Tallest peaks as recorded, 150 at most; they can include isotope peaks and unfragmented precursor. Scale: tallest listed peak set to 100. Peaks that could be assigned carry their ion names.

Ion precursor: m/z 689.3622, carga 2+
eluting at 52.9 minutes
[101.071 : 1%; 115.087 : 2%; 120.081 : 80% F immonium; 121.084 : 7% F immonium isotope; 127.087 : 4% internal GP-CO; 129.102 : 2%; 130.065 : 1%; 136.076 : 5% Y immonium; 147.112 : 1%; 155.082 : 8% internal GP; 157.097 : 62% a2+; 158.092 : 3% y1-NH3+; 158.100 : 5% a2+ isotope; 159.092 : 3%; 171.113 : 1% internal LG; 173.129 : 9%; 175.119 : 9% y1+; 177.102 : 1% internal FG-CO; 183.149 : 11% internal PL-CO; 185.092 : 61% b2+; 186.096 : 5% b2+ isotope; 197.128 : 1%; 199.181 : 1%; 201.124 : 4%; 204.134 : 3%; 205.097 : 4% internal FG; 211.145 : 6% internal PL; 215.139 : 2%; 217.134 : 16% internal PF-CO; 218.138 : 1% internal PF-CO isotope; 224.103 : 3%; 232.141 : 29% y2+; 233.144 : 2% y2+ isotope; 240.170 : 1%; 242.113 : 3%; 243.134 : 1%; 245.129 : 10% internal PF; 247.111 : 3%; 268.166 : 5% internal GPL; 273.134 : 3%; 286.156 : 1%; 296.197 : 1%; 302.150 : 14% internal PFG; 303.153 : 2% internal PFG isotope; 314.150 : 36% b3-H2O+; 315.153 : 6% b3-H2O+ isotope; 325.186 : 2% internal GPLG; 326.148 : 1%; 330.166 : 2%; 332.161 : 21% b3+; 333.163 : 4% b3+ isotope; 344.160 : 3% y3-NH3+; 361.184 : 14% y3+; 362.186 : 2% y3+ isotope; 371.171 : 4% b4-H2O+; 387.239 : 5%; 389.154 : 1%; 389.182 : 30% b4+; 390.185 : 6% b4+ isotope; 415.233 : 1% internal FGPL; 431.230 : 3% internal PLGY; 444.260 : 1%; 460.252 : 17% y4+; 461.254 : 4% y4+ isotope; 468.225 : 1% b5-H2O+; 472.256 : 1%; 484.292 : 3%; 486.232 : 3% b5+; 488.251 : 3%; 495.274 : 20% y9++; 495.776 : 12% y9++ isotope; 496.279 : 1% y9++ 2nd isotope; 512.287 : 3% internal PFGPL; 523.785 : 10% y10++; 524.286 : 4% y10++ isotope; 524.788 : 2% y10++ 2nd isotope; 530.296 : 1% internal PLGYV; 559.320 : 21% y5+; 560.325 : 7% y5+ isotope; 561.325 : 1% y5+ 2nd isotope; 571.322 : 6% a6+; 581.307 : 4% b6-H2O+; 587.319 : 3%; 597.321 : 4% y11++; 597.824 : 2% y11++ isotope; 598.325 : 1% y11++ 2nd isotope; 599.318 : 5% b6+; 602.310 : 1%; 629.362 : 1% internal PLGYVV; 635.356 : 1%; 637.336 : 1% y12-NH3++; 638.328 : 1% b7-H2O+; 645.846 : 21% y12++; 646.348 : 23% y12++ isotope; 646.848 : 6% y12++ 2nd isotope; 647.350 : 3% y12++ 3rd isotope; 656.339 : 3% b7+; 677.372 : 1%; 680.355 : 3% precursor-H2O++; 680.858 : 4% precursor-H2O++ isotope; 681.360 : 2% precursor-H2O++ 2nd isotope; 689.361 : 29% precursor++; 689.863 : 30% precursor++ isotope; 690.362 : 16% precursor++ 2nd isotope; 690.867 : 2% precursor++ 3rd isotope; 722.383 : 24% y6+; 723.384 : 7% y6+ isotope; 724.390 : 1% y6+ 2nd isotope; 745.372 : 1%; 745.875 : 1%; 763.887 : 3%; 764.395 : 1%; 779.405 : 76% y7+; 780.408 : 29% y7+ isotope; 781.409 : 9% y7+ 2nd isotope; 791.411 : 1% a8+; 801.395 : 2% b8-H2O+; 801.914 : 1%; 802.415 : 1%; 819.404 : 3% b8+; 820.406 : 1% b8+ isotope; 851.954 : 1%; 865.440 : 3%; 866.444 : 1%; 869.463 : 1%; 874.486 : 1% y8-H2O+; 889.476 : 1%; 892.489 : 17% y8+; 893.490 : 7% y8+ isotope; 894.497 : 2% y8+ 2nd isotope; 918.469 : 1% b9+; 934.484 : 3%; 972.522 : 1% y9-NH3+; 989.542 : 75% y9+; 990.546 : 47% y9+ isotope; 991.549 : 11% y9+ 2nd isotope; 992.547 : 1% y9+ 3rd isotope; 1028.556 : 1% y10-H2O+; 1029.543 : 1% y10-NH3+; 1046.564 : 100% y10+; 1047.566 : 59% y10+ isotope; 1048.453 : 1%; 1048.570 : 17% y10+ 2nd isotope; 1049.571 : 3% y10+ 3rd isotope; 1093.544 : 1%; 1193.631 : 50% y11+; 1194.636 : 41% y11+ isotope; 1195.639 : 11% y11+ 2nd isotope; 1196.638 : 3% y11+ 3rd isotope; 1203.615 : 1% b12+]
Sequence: SPFGPLGYVVEGR (prob. 99%)
Chemical formula: C64H96N16O18
Calculated monoisotopic mass: 1376.7089 Da
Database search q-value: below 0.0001
Precursor neutral mass: 1376.710 Da
Order not shown by the fragments: none

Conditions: Source organism: Cupriavidus necator H16. Conditions of this sample: strain: H16 (DSM 428); genome: GCA_000009285.2; material: whole cells; setting: chemostat steady state; medium: minimal medium, ammonium limitation (fructose carbon source); dilution rate: 0.25 per hour. The peptides result from digestion with trypsin. How were the spectra acquired? On Q Exactive HF, using HCD.